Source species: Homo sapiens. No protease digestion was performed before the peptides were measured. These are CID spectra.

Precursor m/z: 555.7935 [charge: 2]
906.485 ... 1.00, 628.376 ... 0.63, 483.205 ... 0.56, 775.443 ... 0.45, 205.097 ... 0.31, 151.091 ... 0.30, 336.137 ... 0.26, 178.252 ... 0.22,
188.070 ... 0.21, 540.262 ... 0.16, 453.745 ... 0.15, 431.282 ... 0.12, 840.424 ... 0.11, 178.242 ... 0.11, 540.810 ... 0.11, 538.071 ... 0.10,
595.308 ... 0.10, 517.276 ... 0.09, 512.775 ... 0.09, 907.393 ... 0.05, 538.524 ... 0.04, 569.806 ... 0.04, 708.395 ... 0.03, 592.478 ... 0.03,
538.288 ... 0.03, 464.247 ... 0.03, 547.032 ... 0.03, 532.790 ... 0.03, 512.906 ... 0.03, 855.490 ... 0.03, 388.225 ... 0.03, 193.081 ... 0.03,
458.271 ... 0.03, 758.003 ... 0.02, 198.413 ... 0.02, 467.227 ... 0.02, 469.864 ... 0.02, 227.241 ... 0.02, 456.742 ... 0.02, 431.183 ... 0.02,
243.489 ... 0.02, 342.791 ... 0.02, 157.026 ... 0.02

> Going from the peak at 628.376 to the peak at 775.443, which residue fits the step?
The residue matching the gap of 147.067 is phenylalanine (F), residue mass 147.068.

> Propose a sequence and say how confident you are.
RSLTAVFMW
Assignment confidence: secure, 99%

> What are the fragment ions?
[(205.10, "y1"), (336.14, "y2"), (388.23, "b7²⁺"), (453.75, "b8²⁺"), (458.27, "b4"), (483.21, "y3"), (628.38, "b6"), (775.44, "b7"), (906.49, "b8")]